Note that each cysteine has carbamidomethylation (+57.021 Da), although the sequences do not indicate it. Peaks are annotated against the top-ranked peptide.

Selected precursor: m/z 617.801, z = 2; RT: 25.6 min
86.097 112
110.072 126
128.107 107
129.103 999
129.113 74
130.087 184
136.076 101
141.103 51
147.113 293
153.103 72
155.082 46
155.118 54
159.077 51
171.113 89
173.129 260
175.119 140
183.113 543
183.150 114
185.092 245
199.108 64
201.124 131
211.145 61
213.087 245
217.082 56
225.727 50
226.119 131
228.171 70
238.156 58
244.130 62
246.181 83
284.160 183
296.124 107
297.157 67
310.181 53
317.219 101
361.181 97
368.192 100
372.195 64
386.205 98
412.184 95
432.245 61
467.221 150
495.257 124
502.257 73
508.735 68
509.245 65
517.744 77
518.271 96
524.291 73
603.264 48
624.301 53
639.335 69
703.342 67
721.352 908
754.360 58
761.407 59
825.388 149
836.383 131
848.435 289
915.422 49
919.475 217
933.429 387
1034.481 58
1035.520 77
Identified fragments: 147.113 -> y1 | 310.181 -> y2 | 495.257 -> y4 | 624.301 -> y5 | 721.352 -> y6 | 361.181 -> y6^2 | 836.383 -> y7 | 933.429 -> y8 | 467.221 -> y8^2 | 1034.481 -> y9 | 517.744 -> y9^2 | 201.124 -> b2 | 129.103 -> y1-H2O | 130.087 -> y1-NH3 | 703.342 -> y6-H2O | 915.422 -> y8-H2O | 508.735 -> y9-H2O^2 | 183.113 -> b2-H2O | 284.160 -> b3-H2O | 173.129 -> a2 | 171.113 -> int(TP-CO) | 185.092 -> int(PD-CO) | 199.108 -> int(TP) | 213.087 -> int(PD) | 412.184 -> int(PEGQ) | 136.076 -> imm Y
Proposed peptides:
#1 VTTPDPEGQYK - 0.99
PTMs: none; Share of listed intensity explained: 62%; Protein match: Chaperone protein ClpB (clpB, A0ABY6ILD4); Protein positions: 150-160; Order not shown by the fragments: V1-T2, G8-Q9

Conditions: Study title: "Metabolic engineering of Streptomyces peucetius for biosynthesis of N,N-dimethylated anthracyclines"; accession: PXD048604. Sample origin: Streptomyces peucetius subsp. caesius. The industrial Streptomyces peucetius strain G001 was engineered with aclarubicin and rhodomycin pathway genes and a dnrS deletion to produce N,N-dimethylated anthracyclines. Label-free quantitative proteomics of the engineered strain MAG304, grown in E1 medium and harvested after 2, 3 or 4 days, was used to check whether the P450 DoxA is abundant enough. For digestion, trypsin was used. Acquisition details: instrument Q Exactive HF, fragmentation HCD.